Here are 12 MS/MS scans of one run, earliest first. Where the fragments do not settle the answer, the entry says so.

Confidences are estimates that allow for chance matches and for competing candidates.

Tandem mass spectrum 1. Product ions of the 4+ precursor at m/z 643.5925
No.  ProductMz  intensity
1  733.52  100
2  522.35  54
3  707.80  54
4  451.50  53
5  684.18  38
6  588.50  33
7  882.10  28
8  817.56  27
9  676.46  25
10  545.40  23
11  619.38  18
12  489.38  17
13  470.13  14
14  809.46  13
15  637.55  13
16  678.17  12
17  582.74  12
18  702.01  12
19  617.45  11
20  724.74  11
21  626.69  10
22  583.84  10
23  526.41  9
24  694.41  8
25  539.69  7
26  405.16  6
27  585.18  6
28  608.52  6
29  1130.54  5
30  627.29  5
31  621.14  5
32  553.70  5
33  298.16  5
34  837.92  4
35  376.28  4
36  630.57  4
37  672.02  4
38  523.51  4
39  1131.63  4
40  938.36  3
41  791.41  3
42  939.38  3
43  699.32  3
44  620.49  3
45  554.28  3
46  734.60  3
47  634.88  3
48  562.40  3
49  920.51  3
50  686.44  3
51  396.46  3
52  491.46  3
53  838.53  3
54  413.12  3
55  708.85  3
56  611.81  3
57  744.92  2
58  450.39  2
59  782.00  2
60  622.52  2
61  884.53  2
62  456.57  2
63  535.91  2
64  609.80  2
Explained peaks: 451.50 y(1)+; 522.35 y(2)+; 637.55 y(3)+; 809.46 y(5)+; 376.28 b(1)+; 491.46 b(2)+; 562.40 b(3)+; 526.41 b(5)++; 733.52 b(9)++; 782.00 b(10)++; 817.56 b(11)++; 882.10 b(12)++; 791.41 y(5)-H2O+; 920.51 y(6)-H2O+; 676.46 b(8)++ or y(4)-H2O+; 724.74 b(9)-H2O++ or b(9)-NH3++; 523.51 y(2)+ iso1
Possible sequences:
1) (+304.21)-ADAGK(+304.21)DANNPAEN(+0.98)GDAK(+304.21)	very high, 99%
Order not fixed by the main ion series: G4-K5, D6-N9, N13-G14

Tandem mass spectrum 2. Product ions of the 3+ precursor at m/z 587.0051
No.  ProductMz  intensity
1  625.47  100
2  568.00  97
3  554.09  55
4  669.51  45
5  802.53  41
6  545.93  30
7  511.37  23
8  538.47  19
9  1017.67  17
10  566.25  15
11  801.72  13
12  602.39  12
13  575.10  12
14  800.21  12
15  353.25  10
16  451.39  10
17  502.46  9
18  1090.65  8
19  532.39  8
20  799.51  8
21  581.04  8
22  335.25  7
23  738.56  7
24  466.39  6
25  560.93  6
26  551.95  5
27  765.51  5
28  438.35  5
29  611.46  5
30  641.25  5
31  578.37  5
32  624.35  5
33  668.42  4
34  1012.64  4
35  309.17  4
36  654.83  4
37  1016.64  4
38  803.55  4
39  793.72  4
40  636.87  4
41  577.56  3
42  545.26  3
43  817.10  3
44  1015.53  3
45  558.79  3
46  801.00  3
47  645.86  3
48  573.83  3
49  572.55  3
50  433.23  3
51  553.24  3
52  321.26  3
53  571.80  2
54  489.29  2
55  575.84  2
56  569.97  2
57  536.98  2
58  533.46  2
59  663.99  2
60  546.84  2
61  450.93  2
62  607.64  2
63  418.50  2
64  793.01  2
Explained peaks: 451.39 y(1)+; 538.47 y(2)+; 625.47 y(3)+; 738.56 y(4)+; 1090.65 y(8)+; 545.93 y(8)++; 532.39 b(2)+; 669.51 b(3)+; 335.25 b(3)++; 511.37 b(7)++; 568.00 b(8)++; 611.46 b(9)++; 502.46 b(7)-H2O++; 602.39 b(9)-H2O++; 533.46 b(2)+ iso1
Possible sequences:
1) (+304.21)-QVHPD(-18.01)TGISSK(+304.21)	low, 60%
2) (+304.21)-QVHPDT(-18.01)GISSK(+304.21)	very low, 30%
The peaks do not settle the modification site.

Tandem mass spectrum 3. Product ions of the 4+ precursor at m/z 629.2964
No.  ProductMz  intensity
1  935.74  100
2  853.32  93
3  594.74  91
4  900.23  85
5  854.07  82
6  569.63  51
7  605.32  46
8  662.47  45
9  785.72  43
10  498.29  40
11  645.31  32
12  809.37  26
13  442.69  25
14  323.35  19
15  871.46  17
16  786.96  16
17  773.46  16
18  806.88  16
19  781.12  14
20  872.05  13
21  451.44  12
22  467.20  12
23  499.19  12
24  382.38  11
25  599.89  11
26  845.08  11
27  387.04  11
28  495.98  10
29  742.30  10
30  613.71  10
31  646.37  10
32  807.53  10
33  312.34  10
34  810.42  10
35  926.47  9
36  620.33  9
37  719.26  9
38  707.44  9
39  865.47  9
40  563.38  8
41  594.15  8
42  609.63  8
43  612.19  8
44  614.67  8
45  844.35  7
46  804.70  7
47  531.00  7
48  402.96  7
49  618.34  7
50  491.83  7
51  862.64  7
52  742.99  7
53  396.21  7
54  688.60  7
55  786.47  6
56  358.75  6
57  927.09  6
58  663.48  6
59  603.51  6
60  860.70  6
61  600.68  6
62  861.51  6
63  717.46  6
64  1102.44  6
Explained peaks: 312.34 y(2)+; 498.29 y(4)+; 645.31 y(5)+; 323.35 y(5)++; 358.75 y(6)++; 773.46 y(7)+; 853.32 y(14)++; 569.63 y(14)+++; 605.32 b(3)+; 662.47 b(4)+; 809.37 b(5)+; 742.30 b(10)++; 806.88 b(11)++; 871.46 b(12)++; 900.23 b(13)++; 935.74 b(14)++; 844.35 y(14)-H2O++; 926.47 b(14)-H2O++; 499.19 y(4)+ iso1; 646.37 y(5)+ iso1; 663.48 b(4)+ iso1; 810.42 b(5)+ iso1
Possible sequences:
1) (+304.21)-NAN(+0.98)GFPYREEEEGAFGEHR	moderate, 70%
2) (+304.21)-N(+0.98)ANGFPYREEEEGAFGEHR	very low, 25%
The peaks do not settle the modification site.

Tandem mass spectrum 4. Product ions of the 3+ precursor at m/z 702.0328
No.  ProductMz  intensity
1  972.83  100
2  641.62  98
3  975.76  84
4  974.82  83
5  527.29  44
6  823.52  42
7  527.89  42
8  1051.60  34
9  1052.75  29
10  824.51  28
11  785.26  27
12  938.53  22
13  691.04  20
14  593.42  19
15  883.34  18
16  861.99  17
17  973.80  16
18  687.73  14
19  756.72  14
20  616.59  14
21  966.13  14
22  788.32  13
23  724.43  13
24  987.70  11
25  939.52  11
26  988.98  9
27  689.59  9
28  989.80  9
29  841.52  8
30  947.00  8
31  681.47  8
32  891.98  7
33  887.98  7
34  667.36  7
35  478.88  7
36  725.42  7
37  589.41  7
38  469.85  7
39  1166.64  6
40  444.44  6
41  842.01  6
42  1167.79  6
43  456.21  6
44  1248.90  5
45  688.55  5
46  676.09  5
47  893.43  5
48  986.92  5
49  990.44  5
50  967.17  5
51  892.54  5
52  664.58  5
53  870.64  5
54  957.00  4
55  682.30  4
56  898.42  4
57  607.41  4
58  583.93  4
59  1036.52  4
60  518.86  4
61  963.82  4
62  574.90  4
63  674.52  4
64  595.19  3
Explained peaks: 593.42 y(5)+; 724.43 y(6)+; 823.52 y(7)+; 1051.60 y(9)+; 681.47 b(3)+; 527.29 b(6)++; 641.62 b(8)++; 691.04 b(9)++; 756.72 b(10)++; 785.26 b(11)++; 841.52 b(12)++; 891.98 b(13)++; 607.41 b(2)-NH3+; 1036.52 b(6)-NH3+; 938.53 y(8)+ or b(5)+; 682.30 b(3)+ iso1; 725.42 y(6)+ iso1; 824.51 y(7)+ iso1
Possible sequences:
1) (+304.21)-RYGQEDIDVMGLTFR	very high, 99%
Specificity: one end was not made by the enzyme
Order not fixed by the main ion series: R1-G3, Q4-D6, I7-D8, F14-R15

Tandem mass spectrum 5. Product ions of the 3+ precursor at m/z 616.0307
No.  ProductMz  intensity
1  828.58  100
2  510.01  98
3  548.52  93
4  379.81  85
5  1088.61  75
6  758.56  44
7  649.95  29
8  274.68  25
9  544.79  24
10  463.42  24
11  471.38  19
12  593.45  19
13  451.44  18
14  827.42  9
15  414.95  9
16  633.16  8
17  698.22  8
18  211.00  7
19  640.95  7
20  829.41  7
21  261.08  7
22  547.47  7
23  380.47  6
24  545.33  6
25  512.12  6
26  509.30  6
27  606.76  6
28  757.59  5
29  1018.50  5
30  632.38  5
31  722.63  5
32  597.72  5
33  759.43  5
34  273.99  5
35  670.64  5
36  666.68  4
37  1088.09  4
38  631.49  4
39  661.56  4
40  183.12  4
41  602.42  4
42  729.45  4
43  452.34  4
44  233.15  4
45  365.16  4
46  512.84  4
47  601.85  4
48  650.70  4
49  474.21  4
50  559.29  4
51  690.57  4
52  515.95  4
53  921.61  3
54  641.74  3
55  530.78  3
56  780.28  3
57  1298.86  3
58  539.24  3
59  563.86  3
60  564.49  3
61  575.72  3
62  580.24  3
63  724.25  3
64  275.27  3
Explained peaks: 451.44 y(1)+; 548.52 y(2)+; 274.68 y(2)++; 661.56 y(3)+; 758.56 y(4)+; 379.81 y(4)++; 921.61 y(5)+; 510.01 y(6)++; 729.45 b(3)+; 828.58 b(4)+; 414.95 b(4)++; 463.42 b(5)++; 1088.61 b(6)+; 544.79 b(6)++; 593.45 b(7)++; 1298.86 b(8)+; 649.95 b(8)++; 640.95 b(8)-H2O++; 452.34 y(1)+ iso1; 759.43 y(4)+ iso1; 829.41 b(4)+ iso1
Possible sequences:
1) (+304.21)-YFNVPYPLPK(+304.21)	very high, 99%
Specificity: one end was not made by the enzyme
Order not fixed by the main ion series: Y1-N3

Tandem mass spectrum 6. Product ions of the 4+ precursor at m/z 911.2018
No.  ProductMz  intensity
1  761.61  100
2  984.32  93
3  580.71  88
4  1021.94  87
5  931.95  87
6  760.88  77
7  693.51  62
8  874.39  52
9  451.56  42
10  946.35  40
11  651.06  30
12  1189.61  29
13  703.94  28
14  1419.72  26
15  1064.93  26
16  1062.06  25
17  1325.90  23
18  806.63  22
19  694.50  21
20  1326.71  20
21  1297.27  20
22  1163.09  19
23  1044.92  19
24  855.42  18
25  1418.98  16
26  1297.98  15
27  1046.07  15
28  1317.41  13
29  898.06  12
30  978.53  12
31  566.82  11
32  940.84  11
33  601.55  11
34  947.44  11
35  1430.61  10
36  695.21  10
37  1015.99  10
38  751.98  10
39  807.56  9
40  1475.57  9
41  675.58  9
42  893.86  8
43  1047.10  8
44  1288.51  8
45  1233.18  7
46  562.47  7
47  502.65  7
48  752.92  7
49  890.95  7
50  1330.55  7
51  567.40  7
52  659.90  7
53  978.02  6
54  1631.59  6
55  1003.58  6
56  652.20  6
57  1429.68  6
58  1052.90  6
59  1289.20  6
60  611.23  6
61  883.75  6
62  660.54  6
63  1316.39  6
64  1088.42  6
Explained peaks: 451.56 y(1)+; 580.71 y(2)+; 693.51 y(3)+; 806.63 y(4)+; 1003.58 b(6)+; 502.65 b(6)++; 566.82 b(7)++; 760.88 b(11)++; 874.39 b(13)++; 931.95 b(14)++; 1044.92 b(16)++; 1297.27 b(20)++; 1325.90 b(21)++; 1418.98 b(22)++; 1475.57 b(23)++; 562.47 y(2)-H2O+; 675.58 y(3)-H2O+; 694.50 y(3)+ iso1; 807.56 y(4)+ iso1
Possible sequences:
1) (+304.21)-YLHTALESVSN(+0.98)PEDPEC(+57.02)ESEGWLLEK(+304.21)	low, 40%

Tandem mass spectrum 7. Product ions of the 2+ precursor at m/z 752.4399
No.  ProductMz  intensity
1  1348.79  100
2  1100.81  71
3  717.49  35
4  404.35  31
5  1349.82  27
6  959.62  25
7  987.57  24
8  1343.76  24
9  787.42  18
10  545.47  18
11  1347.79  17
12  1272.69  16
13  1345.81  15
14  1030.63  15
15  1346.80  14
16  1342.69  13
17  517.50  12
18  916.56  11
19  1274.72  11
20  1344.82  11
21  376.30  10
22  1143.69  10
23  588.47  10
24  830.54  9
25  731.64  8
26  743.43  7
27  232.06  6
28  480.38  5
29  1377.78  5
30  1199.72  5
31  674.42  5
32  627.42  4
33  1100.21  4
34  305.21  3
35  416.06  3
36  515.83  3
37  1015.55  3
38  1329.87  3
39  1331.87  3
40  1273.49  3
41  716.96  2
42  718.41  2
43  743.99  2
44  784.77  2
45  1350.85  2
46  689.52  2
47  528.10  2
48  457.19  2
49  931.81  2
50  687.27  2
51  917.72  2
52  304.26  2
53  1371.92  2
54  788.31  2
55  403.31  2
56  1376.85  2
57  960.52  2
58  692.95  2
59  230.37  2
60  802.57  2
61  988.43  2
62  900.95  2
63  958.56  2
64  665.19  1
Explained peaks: 232.06 y(2)+; 545.47 y(5)+; 674.42 y(6)+; 787.42 y(7)+; 916.56 y(8)+; 987.57 y(9)+; 1100.81 y(10)+; 404.35 b(1)+; 517.50 b(2)+; 588.47 b(3)+; 717.49 b(4)+; 830.54 b(5)+; 959.62 b(6)+; 1030.63 b(7)+; 1143.69 b(8)+; 1272.69 b(9)+; 1329.87 b(10)+; 376.30 a(1)+; 689.52 a(4)+; 743.43 p-H2O++; 718.41 b(4)+ iso1; 788.31 y(7)+ iso1; 917.72 y(8)+ iso1; 960.52 b(6)+ iso1; 988.43 y(9)+ iso1; 1273.49 b(9)+ iso1
Possible sequences:
1) (+304.21)-VLAELEALEGR	very high, 99%
Specificity: one end was not made by the enzyme
Order not fixed by the main ion series: none

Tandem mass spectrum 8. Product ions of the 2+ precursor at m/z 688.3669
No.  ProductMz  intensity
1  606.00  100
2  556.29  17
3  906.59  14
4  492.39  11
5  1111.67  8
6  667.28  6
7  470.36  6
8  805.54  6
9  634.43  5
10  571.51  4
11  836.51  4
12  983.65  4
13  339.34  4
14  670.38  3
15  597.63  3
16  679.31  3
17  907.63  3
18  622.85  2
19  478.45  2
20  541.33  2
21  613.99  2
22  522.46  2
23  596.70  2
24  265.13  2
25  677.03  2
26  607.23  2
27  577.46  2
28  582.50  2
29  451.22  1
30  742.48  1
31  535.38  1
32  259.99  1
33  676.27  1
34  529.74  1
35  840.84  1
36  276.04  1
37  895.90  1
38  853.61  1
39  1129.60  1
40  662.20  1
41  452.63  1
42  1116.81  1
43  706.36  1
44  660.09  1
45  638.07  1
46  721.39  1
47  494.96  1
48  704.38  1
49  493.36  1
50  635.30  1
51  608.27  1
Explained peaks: 634.43 b(3)+; 836.51 b(5)+; 983.65 b(6)+; 1111.67 b(7)+; 635.30 b(3)+ iso1
Possible sequences:
1) (+304.21)-MVVSDFQVF	high, 85%
Specificity: one end was not made by the enzyme
Order not fixed by the main ion series: M1-V3, S4-D5, V8-F9

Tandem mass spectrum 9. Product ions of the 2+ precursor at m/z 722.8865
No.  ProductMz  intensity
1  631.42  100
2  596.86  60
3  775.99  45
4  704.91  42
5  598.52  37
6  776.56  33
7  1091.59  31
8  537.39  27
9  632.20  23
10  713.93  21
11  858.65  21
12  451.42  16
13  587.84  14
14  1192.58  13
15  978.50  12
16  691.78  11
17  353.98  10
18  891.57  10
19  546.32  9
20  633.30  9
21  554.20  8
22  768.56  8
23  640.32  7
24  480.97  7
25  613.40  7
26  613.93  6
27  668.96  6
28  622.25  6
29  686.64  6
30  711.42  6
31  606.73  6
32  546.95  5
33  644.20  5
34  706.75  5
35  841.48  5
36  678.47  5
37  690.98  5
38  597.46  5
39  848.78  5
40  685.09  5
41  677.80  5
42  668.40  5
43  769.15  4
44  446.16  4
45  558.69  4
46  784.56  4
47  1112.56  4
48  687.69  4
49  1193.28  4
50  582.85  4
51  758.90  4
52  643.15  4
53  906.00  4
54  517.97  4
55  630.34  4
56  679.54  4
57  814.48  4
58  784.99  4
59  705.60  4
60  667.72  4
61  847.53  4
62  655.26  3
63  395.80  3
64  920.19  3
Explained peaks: 353.98 y(3)+; 554.20 y(5)+; 655.26 y(6)+; 841.48 y(7)+; 891.57 b(5)+; 978.50 b(6)+; 1091.59 b(7)+; 1192.58 b(8)+; 713.93 p-H2O++
Possible sequences:
1) (+304.21)-GIEWTSLTSF	high, 90%
Specificity: one end was not made by the enzyme
Order not fixed by the main ion series: G1-E3, S9-F10

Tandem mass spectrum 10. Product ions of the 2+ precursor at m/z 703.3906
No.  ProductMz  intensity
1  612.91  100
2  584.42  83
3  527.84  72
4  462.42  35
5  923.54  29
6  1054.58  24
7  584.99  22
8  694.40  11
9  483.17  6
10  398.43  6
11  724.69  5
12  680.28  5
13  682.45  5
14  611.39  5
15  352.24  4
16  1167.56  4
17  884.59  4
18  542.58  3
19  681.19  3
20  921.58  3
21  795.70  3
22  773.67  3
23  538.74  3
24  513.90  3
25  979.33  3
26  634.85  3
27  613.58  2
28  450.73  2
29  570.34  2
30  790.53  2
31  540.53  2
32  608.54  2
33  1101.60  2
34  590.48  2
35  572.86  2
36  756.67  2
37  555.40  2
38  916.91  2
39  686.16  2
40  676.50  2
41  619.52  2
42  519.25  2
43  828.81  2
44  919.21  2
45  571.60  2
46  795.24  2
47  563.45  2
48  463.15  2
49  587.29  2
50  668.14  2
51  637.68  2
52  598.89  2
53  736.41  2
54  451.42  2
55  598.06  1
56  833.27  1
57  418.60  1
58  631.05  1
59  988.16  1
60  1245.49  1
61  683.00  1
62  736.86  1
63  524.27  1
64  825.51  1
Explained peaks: 352.24 y(3)+; 483.17 y(4)+; 611.39 y(5)+; 682.45 b(3)+; 795.70 b(4)+; 923.54 b(5)+; 1054.58 b(6)+; 1167.56 b(7)+; 694.40 p-H2O++
Possible sequences:
1) (+304.21)-LTYLQMLGY	high, 90%
Specificity: one end was not made by the enzyme
Order not fixed by the main ion series: L1-Y3, G8-Y9

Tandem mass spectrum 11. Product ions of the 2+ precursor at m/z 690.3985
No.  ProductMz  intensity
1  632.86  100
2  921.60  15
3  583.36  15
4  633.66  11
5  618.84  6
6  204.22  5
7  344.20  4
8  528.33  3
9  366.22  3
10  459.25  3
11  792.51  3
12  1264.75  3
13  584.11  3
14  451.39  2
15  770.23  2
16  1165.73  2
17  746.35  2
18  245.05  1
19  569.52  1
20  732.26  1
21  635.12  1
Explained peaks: 459.25 y(4)+; 792.51 b(4)+; 921.60 b(5)+; 1165.73 b(7)+; 1264.75 b(8)+; 344.20 y(3)-H2O+
Possible sequences:
1) (+304.21)-NFLIEPFVP	high, 90%
Specificity: one end was not made by the enzyme
Order not fixed by the main ion series: N1-I4, P6-F7

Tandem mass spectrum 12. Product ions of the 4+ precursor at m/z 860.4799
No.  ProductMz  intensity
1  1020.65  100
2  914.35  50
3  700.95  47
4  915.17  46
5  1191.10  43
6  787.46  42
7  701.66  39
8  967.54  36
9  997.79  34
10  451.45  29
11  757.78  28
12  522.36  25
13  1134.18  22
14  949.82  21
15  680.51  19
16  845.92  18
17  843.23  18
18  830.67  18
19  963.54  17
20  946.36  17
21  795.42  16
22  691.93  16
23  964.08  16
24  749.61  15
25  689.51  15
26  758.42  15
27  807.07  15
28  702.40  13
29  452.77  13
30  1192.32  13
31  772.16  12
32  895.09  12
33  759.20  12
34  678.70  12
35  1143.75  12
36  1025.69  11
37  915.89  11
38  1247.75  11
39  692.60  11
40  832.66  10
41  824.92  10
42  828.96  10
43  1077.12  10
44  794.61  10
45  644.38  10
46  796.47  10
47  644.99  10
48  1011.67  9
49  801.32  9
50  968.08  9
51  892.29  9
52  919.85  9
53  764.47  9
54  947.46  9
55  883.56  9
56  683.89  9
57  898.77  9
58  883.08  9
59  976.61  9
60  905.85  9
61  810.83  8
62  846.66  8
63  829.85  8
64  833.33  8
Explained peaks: 828.96 y(14)++; 914.35 y(16)++; 963.54 y(17)++; 1191.10 y(21)++; 689.51 b(4)+; 700.95 b(10)++; 892.29 b(14)++
Possible sequences:
1) (+304.21)-IDGVEQLNNILVIGMTNRPDLIDEALLR	moderate, 75%

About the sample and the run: The sample analysed here came from Mus musculus. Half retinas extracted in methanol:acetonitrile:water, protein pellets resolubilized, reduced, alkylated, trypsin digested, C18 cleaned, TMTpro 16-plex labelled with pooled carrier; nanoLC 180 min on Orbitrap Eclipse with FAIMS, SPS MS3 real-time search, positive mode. Sample details: material: retina; mixed conditions: nine mouse strains at 4, 12 and 18 months, both sexes, plus pooled carrier channel. Proteins were subjected to digestion with trypsin. Fragmentation by CID; spectra measured on Orbitrap Eclipse. Fragment masses are of low resolution, good to about 0.5 m/z.